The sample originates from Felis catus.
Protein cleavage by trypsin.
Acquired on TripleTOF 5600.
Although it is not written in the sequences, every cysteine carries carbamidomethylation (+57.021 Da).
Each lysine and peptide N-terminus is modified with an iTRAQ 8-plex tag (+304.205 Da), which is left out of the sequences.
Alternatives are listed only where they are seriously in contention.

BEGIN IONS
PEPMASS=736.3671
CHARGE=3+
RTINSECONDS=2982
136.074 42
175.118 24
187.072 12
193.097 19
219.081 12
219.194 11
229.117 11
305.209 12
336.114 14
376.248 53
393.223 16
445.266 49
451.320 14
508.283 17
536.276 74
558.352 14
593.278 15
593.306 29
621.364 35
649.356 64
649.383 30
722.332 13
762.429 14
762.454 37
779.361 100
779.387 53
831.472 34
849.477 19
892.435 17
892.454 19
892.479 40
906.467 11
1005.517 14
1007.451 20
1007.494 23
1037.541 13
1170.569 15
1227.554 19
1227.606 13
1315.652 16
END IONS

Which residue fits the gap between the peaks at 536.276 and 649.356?
Measured gap 113.080 versus residue mass 113.084: a match to leucine or isoleucine (L/I).

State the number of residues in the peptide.
Number of residues: 17.

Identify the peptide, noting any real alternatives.
ACLISMGYDLGEAEFAR
Conf.: 0.99

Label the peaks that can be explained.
[(779.361, "y7"), (536.276, "b2"), (649.356, "b3"), (376.248, "b1"), (136.074, "Y immonium"), (762.454, "b4"), (621.364, "a3"), (831.472, "b5-H2O"), (593.306, "y5"), (175.118, "y1"), (1007.494, "y9"), (892.454, "y8"), (849.477, "b5"), (1227.554, "y11"), (508.283, "a2"), (1315.652, "b9"), (393.223, "y3"), (1037.541, "b7"), (187.072, "internal GE"), (305.209, "intact tag"), (219.081, "internal SM"), (229.117, "internal DL")]

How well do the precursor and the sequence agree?
Calculated m/z 736.3641 implies an error of +4.0 ppm.